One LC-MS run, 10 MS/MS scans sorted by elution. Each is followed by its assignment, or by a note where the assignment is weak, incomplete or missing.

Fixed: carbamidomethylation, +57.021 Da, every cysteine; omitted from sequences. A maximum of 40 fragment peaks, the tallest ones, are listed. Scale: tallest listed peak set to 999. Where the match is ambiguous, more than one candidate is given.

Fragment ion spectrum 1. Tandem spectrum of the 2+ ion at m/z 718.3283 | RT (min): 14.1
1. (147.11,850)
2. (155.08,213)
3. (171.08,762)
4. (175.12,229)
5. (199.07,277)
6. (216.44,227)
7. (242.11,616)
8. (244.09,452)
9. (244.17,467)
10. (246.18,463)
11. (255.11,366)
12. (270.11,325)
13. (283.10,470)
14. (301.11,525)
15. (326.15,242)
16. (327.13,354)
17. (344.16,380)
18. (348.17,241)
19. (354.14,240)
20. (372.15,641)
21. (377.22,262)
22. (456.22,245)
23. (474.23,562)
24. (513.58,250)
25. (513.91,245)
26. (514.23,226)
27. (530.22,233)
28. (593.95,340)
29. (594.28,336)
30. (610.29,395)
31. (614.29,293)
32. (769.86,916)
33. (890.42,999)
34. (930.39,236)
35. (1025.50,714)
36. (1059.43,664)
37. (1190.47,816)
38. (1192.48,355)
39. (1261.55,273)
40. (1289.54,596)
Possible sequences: {"SEGQNREEEMVK": 0.90}
Residues whose order the peaks leave open: S1-E2, G3-E8
Matched peaks: [(147.11, "y1"), (246.18, "y2"), (377.22, "y3"), (610.29, "y10²⁺"), (930.39, "b8"), (1059.43, "b9"), (530.22, "b9²⁺"), (1190.47, "b10"), (1289.54, "b11"), (199.07, "b2-H2O"), (1261.55, "a11")]

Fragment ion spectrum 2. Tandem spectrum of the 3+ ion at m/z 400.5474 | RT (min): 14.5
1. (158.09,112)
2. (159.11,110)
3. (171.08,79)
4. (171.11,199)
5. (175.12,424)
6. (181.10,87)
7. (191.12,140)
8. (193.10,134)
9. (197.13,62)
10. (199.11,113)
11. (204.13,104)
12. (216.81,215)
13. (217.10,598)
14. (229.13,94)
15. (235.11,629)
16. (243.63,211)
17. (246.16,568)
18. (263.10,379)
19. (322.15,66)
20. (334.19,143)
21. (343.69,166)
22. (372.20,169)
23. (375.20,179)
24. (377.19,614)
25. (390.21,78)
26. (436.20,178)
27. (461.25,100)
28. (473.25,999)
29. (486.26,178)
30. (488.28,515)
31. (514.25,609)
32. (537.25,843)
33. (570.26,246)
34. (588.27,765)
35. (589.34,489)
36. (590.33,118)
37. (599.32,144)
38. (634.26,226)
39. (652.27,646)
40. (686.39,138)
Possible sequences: {"GYRHPTLEAR": 0.99}
Residues whose order the peaks leave open: G1-R3, P5-T6
Matched peaks: [(175.12, "y1"), (246.16, "y2"), (375.20, "y3"), (488.28, "y4"), (686.39, "y6"), (343.69, "y6²⁺"), (377.19, "b3"), (514.25, "b4"), (158.09, "y1-NH3"), (229.13, "y2-NH3"), (193.10, "a2"), (486.26, "a4")]

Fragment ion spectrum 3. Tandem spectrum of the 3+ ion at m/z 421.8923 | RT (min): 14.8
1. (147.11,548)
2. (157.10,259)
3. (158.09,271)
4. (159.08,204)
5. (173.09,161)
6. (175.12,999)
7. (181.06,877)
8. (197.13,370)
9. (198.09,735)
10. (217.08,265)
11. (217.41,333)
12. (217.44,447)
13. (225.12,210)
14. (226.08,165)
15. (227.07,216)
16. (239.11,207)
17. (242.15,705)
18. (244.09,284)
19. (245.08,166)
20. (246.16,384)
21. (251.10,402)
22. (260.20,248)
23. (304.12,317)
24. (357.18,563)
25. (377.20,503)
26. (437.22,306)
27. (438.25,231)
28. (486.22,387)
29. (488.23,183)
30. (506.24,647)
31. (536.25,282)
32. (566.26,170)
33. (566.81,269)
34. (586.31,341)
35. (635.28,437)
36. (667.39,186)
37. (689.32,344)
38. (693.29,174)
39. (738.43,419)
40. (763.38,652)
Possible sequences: {"MGVTHAAQAHLK": 0.90}
Residues whose order the peaks leave open: G2-T4, A7-H10
Matched peaks: [(147.11, "y1"), (260.20, "y2"), (667.39, "y6"), (738.43, "y7"), (438.25, "y8²⁺"), (566.81, "y11²⁺")]

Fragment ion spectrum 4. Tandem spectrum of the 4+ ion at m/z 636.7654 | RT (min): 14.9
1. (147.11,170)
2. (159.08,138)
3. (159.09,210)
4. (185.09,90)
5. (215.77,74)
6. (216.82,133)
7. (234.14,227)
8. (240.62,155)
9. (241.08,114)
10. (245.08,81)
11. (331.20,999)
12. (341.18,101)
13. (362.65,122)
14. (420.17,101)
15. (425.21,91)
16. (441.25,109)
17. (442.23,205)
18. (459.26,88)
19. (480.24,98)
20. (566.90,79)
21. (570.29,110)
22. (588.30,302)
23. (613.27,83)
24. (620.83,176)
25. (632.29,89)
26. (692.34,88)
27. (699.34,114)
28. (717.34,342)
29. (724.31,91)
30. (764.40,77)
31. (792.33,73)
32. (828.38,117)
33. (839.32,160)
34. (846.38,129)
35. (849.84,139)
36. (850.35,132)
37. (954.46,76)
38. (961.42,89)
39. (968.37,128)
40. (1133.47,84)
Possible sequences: {"HRADEDDEKEWGDDEEEQPSK": 0.99}
Residues whose order the peaks leave open: H1-D4, E5-D6, K9-E10, G12-D13
Matched peaks: [(147.11, "y1"), (234.14, "y2"), (331.20, "y3"), (459.26, "y4"), (588.30, "y5"), (717.34, "y6"), (846.38, "y7"), (961.42, "y8"), (1133.47, "y10"), (480.24, "b4"), (240.62, "b4²⁺"), (724.31, "b6"), (362.65, "b6²⁺"), (839.32, "b7"), (420.17, "b7²⁺"), (968.37, "b8"), (613.27, "b10²⁺"), (792.33, "b13²⁺"), (849.84, "b14²⁺"), (566.90, "b14³⁺"), (441.25, "y4-H2O"), (442.23, "y4-NH3"), (570.29, "y5-H2O"), (699.34, "y6-H2O"), (828.38, "y7-H2O"), (185.09, "int PS"), (245.08, "int DE"), (159.09, "immonium W")]

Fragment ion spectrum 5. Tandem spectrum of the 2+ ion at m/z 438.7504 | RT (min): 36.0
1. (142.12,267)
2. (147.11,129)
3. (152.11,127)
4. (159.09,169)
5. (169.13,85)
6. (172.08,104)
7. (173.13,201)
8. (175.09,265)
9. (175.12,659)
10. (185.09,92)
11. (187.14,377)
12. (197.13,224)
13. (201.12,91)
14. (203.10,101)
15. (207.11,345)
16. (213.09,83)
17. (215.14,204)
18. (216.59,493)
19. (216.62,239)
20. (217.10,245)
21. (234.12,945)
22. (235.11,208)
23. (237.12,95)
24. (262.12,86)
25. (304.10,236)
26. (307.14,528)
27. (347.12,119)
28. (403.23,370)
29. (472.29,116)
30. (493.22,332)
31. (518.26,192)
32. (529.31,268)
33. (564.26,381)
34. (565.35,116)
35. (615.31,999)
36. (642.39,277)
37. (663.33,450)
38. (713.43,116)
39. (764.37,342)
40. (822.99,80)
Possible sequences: {"YALGPSLR": 0.99}
Residues whose order the peaks leave open: P5-L7
Matched peaks: [(175.12, "y1"), (472.29, "y4"), (529.31, "y5"), (642.39, "y6"), (713.43, "y7"), (235.11, "b2"), (217.10, "b2-H2O"), (207.11, "a2")]

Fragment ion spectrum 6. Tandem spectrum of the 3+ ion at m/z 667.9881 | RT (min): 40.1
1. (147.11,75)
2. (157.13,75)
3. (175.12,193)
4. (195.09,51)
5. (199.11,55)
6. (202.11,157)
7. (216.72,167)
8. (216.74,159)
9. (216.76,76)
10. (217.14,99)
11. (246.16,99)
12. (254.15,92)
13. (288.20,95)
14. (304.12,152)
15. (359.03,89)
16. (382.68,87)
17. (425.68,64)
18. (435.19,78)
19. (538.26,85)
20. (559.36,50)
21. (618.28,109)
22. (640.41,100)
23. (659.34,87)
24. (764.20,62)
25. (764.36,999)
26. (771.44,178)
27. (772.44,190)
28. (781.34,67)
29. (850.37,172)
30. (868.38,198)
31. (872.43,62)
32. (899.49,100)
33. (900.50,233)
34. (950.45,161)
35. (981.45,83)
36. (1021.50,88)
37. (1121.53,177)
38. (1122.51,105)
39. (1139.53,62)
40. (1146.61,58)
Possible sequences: {"RSTSGEYSLASVPEYEAR": 0.99}
Residues whose order the peaks leave open: R1-E6, P13-E14, Y15-E16
Matched peaks: [(175.12, "y1"), (246.16, "y2"), (538.26, "y4"), (764.36, "y6"), (382.68, "y6²⁺"), (950.45, "y8"), (1021.50, "y9"), (618.28, "b6"), (781.34, "b7"), (868.38, "b8"), (981.45, "b9"), (1139.53, "b11"), (850.37, "b8-H2O"), (425.68, "b8-H2O²⁺"), (1121.53, "b11-H2O"), (1122.51, "b11-NH3")]

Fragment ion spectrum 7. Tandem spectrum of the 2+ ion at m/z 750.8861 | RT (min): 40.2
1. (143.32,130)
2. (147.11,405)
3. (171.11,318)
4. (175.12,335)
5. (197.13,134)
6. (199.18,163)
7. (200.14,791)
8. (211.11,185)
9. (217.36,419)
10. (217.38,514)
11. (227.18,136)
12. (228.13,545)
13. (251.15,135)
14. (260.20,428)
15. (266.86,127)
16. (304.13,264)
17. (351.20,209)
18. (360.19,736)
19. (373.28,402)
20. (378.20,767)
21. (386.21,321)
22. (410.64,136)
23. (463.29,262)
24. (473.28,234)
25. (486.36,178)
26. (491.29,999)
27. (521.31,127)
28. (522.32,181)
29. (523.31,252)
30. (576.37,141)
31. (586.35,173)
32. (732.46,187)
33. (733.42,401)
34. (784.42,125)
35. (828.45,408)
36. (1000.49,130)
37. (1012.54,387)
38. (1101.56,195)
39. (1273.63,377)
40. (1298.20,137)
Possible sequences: {"NISSSPSIESLPGGR": 0.90}
Residues whose order the peaks leave open: N1-I2, P6-S7, I8-L11, P12-G14
Matched peaks: [(175.12, "y1"), (386.21, "y4"), (828.45, "y8"), (1012.54, "y10"), (1273.63, "y13"), (228.13, "b2"), (211.11, "b2-NH3"), (200.14, "a2")]

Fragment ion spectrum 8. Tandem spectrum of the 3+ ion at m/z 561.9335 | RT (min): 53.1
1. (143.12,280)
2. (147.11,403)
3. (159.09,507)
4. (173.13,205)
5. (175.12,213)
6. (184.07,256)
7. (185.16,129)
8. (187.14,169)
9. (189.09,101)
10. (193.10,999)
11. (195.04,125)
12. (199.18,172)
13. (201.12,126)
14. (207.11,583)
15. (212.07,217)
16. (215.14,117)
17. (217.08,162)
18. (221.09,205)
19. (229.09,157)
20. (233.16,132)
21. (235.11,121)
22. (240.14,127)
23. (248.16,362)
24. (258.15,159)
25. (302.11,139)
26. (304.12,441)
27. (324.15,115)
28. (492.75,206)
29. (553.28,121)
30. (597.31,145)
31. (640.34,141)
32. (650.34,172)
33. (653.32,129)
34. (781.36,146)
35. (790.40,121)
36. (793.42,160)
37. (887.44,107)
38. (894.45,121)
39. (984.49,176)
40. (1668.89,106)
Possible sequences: {"NNFDWLLHGSHDTK": 0.90}
Residues whose order the peaks leave open: F3-D4, W5-L6, H8-D12
Matched peaks: [(147.11, "y1"), (248.16, "y2"), (781.36, "y7"), (894.45, "y8"), (597.31, "y10²⁺"), (229.09, "b2"), (212.07, "b2-NH3"), (159.09, "immonium W")]

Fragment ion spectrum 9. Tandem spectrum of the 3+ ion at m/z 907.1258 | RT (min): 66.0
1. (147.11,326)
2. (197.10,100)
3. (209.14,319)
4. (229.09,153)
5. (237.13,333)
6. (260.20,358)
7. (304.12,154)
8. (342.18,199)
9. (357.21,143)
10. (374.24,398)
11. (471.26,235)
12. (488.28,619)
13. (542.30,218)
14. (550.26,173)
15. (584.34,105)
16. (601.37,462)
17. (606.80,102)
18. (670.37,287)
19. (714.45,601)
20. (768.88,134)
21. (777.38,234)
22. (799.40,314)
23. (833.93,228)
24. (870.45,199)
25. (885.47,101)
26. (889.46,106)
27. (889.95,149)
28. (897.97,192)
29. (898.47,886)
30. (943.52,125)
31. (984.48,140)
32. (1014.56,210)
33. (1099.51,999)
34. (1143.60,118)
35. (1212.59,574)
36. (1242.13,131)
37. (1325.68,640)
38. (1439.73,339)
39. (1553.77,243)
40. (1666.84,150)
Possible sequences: {"HVMNLESVNTYEGTHDIHALILGR": 0.60}
Matched peaks: [(1242.13, "y22²⁺"), (237.13, "b2"), (209.14, "a2")]

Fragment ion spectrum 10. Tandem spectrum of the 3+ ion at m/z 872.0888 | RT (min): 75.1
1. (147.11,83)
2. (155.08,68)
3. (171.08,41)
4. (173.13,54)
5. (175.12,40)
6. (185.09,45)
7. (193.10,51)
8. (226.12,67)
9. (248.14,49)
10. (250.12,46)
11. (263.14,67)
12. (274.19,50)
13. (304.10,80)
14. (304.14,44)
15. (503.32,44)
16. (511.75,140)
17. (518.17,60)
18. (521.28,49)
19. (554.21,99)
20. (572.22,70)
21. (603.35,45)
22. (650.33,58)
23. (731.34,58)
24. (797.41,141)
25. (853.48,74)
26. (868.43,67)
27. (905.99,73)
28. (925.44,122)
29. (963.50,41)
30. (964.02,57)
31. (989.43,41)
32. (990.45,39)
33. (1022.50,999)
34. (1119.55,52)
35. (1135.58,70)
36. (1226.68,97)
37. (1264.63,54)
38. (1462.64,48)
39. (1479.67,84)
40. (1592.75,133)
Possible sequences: {"QFDVDRSGTIGSSELPGAFEAAGFR": 0.90}
Residues whose order the peaks leave open: Q1-I10, G11-S13, A21-F24
Matched peaks: [(175.12, "y1"), (521.28, "y5"), (650.33, "y6"), (797.41, "y7"), (868.43, "y8"), (925.44, "y9"), (1022.50, "y10"), (511.75, "y10²⁺"), (1135.58, "y11"), (1264.63, "y12"), (1119.55, "b10"), (1479.67, "b14"), (1592.75, "b15"), (989.43, "b9-NH3"), (1462.64, "b14-NH3"), (731.34, "b14-H2O²⁺"), (248.14, "a2"), (155.08, "int PG"), (226.12, "int PGA")]

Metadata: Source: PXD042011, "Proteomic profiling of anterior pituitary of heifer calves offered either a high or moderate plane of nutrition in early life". Biological source: Bos taurus. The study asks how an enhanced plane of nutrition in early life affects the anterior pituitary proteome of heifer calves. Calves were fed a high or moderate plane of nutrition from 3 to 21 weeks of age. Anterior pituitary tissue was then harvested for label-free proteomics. Sample conditions: material: anterior pituitary; time: 21 weeks of age. The protease here was trypsin. Spectra were recorded on Q Exactive HF using HCD fragmentation.